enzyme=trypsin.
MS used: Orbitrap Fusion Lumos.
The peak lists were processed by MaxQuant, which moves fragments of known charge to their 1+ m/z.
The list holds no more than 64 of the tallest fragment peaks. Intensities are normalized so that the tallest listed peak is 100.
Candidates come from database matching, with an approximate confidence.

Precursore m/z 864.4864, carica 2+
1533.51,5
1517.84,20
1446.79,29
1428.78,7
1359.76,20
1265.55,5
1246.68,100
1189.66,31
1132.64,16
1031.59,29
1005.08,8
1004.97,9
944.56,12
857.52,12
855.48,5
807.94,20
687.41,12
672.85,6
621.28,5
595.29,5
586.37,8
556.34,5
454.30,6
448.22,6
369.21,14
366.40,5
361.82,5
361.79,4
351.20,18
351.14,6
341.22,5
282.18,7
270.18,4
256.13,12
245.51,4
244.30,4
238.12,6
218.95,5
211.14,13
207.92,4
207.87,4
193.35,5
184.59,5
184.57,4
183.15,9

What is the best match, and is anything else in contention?
LPASLGGTSSGITGQLIR (confident, 99%)

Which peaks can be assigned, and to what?
1246.68 [y13+]; 1189.66 [y12+]; 1446.79 [y15+]; 1031.59 [y10+]; 1359.76 [y14+]; 1517.84 [y16+]; 807.94 [y17++]; 351.20 [b4-H2O+]; 1132.64 [y11+]; 369.21 [b4+]; 211.14 [b2+]; 944.56 [y9+]; 687.41 [y6+]; 256.13 [internal PAS]; 857.52 [y8+]; 183.15 [a2+]; 586.37 [y5+]; 1428.78 [y15-H2O+]; 282.18 [b3+]; 238.12 [internal PAS-H2O]; 341.22 [a4+]; 855.48 [parent-H2O++]

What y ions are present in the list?
y5, y6, y8, y9, y10, y11, y12, y13, y14, y15, y16 and y17.